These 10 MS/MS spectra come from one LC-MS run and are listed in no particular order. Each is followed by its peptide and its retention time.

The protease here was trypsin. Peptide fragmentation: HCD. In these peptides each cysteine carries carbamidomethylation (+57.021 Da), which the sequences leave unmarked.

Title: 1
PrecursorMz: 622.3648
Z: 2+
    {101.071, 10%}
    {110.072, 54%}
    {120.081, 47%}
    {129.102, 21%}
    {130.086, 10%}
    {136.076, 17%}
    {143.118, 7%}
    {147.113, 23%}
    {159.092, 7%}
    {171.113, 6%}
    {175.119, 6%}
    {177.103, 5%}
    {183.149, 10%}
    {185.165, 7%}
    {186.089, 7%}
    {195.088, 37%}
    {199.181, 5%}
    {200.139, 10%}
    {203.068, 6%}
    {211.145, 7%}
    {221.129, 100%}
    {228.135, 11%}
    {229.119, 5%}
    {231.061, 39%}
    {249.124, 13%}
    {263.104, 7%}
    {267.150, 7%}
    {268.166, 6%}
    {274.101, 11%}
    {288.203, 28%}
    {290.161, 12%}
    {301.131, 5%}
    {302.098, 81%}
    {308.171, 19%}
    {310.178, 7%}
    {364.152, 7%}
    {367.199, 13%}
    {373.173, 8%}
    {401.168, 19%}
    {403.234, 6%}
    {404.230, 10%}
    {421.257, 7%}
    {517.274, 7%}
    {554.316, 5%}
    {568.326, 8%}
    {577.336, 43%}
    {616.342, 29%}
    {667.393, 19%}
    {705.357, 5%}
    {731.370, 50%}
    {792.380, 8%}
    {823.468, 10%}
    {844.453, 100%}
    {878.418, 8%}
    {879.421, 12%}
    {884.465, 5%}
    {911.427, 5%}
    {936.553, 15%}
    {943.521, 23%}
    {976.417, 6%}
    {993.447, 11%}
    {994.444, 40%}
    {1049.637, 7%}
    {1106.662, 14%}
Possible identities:
* HGIIFVPLGYK, probability 99%
Interpreted peaks:
mz,ion
147.113,y1
310.178,y2
367.199,y3
577.336,y5
823.468,y7
936.553,y8
1049.637,y9
1106.662,y10
195.088,b2
308.171,b3
421.257,b4
568.326,b5
667.393,b6
129.102,y1-H2O
130.086,y1-NH3
290.161,b3-H2O
268.166,internal-PLG
110.072,H immonium
120.081,F immonium
136.076,Y immonium
Retention time: 90.0 min

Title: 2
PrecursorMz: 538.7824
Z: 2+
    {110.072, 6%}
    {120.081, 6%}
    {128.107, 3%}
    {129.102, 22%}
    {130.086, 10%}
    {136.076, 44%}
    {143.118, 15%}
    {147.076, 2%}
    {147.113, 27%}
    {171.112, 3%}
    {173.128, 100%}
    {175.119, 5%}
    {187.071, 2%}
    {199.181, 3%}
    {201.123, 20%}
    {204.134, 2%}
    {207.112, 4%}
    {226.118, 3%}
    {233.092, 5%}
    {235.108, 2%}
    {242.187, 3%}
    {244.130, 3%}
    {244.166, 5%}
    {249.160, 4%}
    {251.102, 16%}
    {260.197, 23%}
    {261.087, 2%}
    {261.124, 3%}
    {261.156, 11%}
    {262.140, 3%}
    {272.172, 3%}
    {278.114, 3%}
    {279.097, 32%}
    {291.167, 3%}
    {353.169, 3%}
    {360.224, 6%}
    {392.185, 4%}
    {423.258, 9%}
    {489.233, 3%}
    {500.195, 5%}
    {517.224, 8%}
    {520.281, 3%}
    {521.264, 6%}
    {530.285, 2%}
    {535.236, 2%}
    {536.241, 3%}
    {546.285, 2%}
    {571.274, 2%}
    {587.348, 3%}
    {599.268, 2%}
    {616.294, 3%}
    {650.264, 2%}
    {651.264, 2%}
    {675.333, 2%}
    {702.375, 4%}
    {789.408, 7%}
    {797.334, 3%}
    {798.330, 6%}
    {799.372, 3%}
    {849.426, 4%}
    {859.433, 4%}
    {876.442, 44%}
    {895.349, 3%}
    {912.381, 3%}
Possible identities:
* SISSDNLVNK, probability 99%
Interpreted peaks:
mz,ion
147.113,y1
261.156,y2
360.224,y3
587.348,y5
702.375,y6
789.408,y7
876.442,y8
201.123,b2
129.102,y1-H2O
130.086,y1-NH3
244.130,y2-NH3
173.128,a2
Retention time: 46.8 min

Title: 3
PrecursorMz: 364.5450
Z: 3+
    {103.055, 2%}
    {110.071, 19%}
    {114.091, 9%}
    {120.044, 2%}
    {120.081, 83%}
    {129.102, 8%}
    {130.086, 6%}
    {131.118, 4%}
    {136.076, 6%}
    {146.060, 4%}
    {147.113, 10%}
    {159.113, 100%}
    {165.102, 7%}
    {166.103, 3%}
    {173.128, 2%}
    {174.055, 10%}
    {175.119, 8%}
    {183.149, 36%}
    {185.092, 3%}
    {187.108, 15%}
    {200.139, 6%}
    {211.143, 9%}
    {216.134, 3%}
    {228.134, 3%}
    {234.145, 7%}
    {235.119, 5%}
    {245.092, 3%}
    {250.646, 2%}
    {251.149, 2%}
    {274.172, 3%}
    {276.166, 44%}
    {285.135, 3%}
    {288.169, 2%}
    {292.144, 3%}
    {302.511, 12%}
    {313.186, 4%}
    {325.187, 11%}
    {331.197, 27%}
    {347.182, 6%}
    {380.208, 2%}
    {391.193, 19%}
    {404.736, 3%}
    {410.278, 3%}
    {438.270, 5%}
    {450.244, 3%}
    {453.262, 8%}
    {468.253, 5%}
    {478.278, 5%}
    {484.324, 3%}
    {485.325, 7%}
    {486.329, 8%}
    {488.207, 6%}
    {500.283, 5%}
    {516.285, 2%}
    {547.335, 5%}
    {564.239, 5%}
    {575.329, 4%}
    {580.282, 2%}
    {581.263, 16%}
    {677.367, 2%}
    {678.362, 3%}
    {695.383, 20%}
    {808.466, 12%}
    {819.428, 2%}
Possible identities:
* SVPINLHPSK, probability 85%
* SVPINIHPSK, probability 10%
The sequence fits with Ile and with Leu.
Interpreted peaks for the leading candidate:
mz,ion
147.113,y1
234.145,y2
331.197,y3
166.103,y3^2
468.253,y4
695.383,y6
808.466,y7
404.736,y7^2
453.262,y8^2
302.511,y8^3
187.108,b2
129.102,y1-H2O
130.086,y1-NH3
216.134,y2-H2O
313.186,y3-H2O
450.244,y4-H2O
677.367,y6-H2O
678.362,y6-NH3
159.113,a2
325.187,internal-PIN
438.270,internal-PINL
478.278,internal-INLH
575.329,internal-PINLH
110.071,H immonium
Retention time: 48.1 min

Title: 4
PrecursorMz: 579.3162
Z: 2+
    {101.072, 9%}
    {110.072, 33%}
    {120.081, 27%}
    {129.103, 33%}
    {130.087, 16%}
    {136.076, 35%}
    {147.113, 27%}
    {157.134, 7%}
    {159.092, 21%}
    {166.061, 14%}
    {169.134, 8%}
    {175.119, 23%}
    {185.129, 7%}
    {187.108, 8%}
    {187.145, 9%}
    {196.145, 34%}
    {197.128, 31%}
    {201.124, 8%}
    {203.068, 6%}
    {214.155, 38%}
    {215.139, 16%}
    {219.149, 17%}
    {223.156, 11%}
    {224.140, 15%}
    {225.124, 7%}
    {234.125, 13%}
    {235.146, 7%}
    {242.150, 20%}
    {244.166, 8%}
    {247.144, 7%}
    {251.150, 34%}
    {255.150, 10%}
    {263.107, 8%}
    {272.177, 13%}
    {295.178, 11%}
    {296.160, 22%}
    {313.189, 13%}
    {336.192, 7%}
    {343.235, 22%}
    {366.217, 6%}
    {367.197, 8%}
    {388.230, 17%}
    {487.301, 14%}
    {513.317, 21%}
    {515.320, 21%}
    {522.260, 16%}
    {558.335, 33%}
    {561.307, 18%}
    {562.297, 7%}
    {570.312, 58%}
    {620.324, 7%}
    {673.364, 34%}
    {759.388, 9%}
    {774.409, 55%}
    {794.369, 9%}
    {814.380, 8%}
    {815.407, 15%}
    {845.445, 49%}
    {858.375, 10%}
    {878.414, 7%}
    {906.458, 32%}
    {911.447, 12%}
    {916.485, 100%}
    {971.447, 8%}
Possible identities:
* QLAATDAVAAAR, probability 99%
Interpreted peaks:
mz,ion
175.119,y1
388.230,y4
487.301,y5
558.335,y6
673.364,y7
774.409,y8
845.445,y9
916.485,y10
242.150,b2
313.189,b3
224.140,b2-H2O
225.124,b2-NH3
295.178,b3-H2O
296.160,b3-NH3
366.217,b4-H2O
367.197,b4-NH3
101.072,a1
214.155,a2
570.312,precursor-H2O^2
157.134,internal-LA-CO
185.129,internal-LA
Retention time: 56.5 min

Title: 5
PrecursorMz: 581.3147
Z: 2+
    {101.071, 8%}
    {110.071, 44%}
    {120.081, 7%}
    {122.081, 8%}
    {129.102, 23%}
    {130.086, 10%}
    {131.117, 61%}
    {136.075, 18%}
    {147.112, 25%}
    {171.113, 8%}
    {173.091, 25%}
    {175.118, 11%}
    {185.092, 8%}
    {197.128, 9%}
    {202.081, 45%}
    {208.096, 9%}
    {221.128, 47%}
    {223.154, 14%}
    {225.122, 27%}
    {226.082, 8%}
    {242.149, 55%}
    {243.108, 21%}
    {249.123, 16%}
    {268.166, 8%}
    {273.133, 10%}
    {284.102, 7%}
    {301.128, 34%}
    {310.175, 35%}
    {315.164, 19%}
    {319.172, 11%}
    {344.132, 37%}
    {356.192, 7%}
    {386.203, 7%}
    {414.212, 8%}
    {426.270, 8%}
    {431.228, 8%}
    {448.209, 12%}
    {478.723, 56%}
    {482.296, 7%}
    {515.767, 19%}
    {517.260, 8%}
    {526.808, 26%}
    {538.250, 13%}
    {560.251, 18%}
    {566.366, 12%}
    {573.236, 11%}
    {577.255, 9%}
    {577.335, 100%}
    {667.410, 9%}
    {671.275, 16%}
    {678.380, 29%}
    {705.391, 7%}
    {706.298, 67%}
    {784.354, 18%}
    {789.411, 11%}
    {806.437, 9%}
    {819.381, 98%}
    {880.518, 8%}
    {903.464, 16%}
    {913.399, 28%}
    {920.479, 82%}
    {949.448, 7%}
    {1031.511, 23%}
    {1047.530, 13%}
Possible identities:
* LQNQTPGIYK, probability 99%
Interpreted peaks:
mz,ion
147.112,y1
310.175,y2
577.335,y5
678.380,y6
806.437,y7
920.479,y8
242.149,b2
356.192,b3
129.102,y1-H2O
130.086,y1-NH3
789.411,y7-NH3
1031.511,y9-NH3
515.767,y9-H2O^2
225.122,b2-NH3
268.166,internal-PGI
431.228,internal-PGIY
101.071,Q immonium
136.075,Y immonium
Retention time: 49.0 min

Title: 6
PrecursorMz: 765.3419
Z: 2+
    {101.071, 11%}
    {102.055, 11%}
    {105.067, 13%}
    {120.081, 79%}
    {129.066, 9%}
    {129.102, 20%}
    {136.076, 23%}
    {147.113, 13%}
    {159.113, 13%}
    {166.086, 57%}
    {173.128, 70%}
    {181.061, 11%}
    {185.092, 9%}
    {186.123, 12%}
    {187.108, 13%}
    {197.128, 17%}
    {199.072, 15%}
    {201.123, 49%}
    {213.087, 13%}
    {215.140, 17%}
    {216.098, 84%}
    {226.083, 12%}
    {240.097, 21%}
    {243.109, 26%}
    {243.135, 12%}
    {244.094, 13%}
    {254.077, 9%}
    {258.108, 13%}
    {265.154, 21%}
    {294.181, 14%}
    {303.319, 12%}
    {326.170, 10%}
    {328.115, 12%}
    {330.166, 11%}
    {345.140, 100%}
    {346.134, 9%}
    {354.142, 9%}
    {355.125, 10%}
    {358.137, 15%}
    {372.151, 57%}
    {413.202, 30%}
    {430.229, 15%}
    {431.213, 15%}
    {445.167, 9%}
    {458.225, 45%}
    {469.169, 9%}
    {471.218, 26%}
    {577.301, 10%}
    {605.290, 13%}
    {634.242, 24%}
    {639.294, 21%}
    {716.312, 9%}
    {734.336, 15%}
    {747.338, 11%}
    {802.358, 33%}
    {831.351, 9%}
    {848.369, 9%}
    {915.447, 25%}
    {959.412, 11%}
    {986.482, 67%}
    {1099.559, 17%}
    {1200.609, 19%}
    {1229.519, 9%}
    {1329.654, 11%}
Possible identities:
* SQEIFENQDSSVF, probability 99%
Interpreted peaks:
mz,ion
166.086,y1
265.154,y2
216.098,b2
345.140,b3
458.225,b4
605.290,b5
734.336,b6
848.369,b7
199.072,b2-NH3
328.115,b3-NH3
831.351,b7-NH3
959.412,b8-NH3
430.229,a4
577.301,a5
354.142,internal-ENQ-H2O
358.137,internal-NQD
372.151,internal-ENQ
445.167,internal-NQDS
101.071,Q immonium
102.055,E immonium
120.081,F immonium
Retention time: 106.4 min

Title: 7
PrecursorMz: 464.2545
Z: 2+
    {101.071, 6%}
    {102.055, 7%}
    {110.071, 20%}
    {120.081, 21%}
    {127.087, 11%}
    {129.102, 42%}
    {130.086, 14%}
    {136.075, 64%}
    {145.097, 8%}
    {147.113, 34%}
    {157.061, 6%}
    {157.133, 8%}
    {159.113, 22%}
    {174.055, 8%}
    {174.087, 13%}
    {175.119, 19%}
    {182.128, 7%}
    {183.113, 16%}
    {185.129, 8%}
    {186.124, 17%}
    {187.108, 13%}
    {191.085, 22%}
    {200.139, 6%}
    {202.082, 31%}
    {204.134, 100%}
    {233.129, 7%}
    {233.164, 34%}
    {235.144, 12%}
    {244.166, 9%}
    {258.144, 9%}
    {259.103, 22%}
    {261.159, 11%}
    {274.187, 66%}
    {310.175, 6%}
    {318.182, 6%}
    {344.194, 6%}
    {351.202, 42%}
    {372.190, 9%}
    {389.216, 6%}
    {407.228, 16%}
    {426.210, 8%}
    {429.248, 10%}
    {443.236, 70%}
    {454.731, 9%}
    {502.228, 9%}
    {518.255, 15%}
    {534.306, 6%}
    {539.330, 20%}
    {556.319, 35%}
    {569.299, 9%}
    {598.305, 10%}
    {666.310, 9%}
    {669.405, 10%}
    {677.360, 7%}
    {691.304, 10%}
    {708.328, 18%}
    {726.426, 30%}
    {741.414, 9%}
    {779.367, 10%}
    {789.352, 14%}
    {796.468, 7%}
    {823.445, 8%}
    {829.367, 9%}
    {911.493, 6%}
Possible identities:
* NSGIIPGNR, probability 99%
Interpreted peaks:
mz,ion
175.119,y1
443.236,y4
556.319,y5
669.405,y6
726.426,y7
407.228,y8^2
202.082,b2
259.103,b3
372.190,b4
426.210,y4-NH3
174.087,a2
344.194,a4
258.144,internal-SGI
Retention time: 45.3 min

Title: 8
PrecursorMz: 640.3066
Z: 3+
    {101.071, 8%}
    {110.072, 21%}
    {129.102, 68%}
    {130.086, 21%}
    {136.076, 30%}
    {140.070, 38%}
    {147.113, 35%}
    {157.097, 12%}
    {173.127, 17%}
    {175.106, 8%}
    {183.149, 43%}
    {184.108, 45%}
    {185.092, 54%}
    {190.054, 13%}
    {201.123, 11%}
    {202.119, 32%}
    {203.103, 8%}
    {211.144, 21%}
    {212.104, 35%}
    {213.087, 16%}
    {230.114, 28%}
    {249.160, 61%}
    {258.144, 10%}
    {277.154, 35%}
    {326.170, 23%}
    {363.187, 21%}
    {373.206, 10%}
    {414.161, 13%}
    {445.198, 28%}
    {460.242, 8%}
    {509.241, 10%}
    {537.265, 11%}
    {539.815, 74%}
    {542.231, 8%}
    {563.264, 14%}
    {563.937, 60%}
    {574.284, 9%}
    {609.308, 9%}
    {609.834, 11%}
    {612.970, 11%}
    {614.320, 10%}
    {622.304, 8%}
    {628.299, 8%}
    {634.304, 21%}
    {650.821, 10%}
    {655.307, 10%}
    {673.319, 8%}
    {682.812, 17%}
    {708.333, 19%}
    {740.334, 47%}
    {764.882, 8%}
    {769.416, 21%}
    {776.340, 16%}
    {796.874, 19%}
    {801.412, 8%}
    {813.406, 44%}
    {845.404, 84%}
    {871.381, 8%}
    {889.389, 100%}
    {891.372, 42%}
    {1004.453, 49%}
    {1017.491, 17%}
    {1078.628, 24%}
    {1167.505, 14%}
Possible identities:
* QTPIDM(ox)SLKPNDAESEK, probability 99%
Interpreted peaks:
mz,ion
147.113,y1
363.187,y3
563.264,y5
889.389,y8
445.198,y8^2
1017.491,y9
509.241,y9^2
609.308,y11^2
682.812,y12^2
740.334,y13^2
796.874,y14^2
845.404,y15^2
563.937,y15^3
230.114,b2
129.102,y1-H2O
130.086,y1-NH3
258.144,y2-H2O
871.381,y8-H2O
650.821,y12-CH4SO^2
708.333,y13-CH4SO^2
764.882,y14-CH4SO^2
813.406,y15-CH4SO^2
212.104,b2-H2O
213.087,b2-NH3
537.265,b5-H2O
101.071,a1
202.119,a2
634.304,precursor-H2O^3
326.170,internal-PID
673.319,internal-PIDM(ox)SL
Retention time: 53.5 min

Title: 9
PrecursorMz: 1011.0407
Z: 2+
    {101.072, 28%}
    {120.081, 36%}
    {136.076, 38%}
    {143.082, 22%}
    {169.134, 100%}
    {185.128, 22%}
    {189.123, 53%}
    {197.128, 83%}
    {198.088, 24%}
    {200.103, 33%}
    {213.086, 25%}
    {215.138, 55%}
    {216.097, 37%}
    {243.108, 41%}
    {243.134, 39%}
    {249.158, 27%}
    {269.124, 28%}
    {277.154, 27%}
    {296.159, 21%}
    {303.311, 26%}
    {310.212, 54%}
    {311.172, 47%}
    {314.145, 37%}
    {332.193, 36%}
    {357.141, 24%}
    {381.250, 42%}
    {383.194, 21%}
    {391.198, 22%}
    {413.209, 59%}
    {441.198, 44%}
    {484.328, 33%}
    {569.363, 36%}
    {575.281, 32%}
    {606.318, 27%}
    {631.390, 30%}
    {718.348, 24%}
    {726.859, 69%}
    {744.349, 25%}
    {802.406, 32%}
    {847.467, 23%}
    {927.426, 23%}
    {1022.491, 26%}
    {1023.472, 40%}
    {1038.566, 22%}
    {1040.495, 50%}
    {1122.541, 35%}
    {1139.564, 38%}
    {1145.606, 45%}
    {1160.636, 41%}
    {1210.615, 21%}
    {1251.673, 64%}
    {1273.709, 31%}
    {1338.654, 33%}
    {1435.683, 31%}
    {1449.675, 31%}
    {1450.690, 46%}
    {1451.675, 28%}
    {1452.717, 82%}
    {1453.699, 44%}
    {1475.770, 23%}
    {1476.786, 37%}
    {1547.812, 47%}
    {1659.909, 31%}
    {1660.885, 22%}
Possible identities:
* YLNTTYNGIVAQNPVLAAV, probability 99%
Interpreted peaks:
mz,ion
189.123,y2
569.363,y6
277.154,b2
391.198,b3
927.426,b8
1040.495,b9
1139.564,b10
1210.615,b11
1338.654,b12
1452.717,b13
575.281,b5-H2O
1022.491,b9-H2O
1023.472,b9-NH3
1122.541,b10-NH3
1435.683,b13-NH3
249.158,a2
310.212,internal-PVL
311.172,internal-NPV
314.145,internal-AQN
381.250,internal-PVLA
101.072,Q immonium
136.076,Y immonium
Retention time: 131.6 min

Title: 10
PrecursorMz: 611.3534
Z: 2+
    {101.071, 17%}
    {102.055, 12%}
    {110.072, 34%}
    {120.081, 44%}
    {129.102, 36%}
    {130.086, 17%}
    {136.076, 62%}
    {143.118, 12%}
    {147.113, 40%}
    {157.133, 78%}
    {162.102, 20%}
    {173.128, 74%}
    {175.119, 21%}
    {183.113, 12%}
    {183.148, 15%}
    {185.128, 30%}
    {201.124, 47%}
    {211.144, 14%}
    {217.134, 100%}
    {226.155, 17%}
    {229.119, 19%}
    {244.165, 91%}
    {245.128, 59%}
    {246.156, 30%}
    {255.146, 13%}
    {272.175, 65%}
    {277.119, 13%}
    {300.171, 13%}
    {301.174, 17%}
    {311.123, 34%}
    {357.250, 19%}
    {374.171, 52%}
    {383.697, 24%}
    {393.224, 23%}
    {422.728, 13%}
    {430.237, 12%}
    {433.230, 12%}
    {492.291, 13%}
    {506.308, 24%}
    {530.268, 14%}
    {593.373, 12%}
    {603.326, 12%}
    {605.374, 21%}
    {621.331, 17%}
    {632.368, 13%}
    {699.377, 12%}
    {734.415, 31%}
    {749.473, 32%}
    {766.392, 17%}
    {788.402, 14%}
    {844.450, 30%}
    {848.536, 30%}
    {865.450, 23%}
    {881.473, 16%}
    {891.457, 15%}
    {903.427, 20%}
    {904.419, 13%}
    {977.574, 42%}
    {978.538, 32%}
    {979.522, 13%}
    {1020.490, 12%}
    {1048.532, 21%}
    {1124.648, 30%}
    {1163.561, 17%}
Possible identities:
* PFEVGVHVLPK, probability 99%
Interpreted peaks:
mz,ion
147.113,y1
244.165,y2
357.250,y3
593.373,y5
749.473,y7
848.536,y8
977.574,y9
1124.648,y10
245.128,b2
374.171,b3
530.268,b5
766.392,b7
383.697,b7^2
865.450,b8
433.230,b8^2
978.538,b9
129.102,y1-H2O
130.086,y1-NH3
226.155,y2-H2O
217.134,a2
183.148,internal-LP-CO
201.124,internal-EV-CO
211.144,internal-LP
229.119,internal-EV
277.119,internal-FE
393.224,internal-VGVH
102.055,E immonium
110.072,H immonium
120.081,F immonium
Retention time: 81.8 min